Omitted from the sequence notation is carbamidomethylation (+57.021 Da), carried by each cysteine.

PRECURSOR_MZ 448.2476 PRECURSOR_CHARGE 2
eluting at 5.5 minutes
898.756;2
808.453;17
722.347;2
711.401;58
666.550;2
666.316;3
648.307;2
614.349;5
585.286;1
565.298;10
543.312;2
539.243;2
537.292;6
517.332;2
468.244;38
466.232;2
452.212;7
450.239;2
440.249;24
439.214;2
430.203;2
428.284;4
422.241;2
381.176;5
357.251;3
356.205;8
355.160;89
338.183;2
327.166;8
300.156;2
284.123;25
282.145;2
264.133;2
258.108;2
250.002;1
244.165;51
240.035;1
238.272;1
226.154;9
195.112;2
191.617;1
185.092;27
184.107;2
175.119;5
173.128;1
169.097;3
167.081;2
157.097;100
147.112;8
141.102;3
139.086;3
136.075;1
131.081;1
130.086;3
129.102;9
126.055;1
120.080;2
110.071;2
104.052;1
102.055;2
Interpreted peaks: 147.11 [y1 +K] | 244.17 [y2 +P] | 357.25 [y3 +I] | 428.28 [y4 +A] | 543.31 [y5 +D] | 614.35 [y6 +A] | 711.40 [y7 +P] | 356.21 [y7(2+)] | 808.45 [y8 +P] | 185.09 [b2 +SP] | 282.15 [b3 +P] | 539.24 [b6 +ADA] | 129.10 [y1-18] | 130.09 [y1-17] | 226.15 [y2-18] | 167.08 [b2-18] | 264.13 [b3-18] | 157.10 [a2] | 141.10 [internal PA-28] | 169.10 [internal PA] | 195.11 [internal PP] | 258.11 [internal ADA] | 284.12 [internal PAD] | 300.16 [internal DAI] | 355.16 [internal PADA] | 381.18 [internal PPAD] | 452.21 [internal PPADA] | 468.24 [internal PADAI] | 565.30 [internal PPADAI]
Call: SPPADAIPK
Confidence: firm
Modifications: none; Chemical formula: C40H66N10O13; Monoisotopic mass: 894.4811 Da; Backbone bonds with an ion: 8 of 8; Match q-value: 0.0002

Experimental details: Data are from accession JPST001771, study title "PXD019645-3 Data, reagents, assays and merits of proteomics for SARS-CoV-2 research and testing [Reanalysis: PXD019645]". Sample conditions: material: cells. Protease: trypsin. Instrument | Orbitrap Fusion Lumos.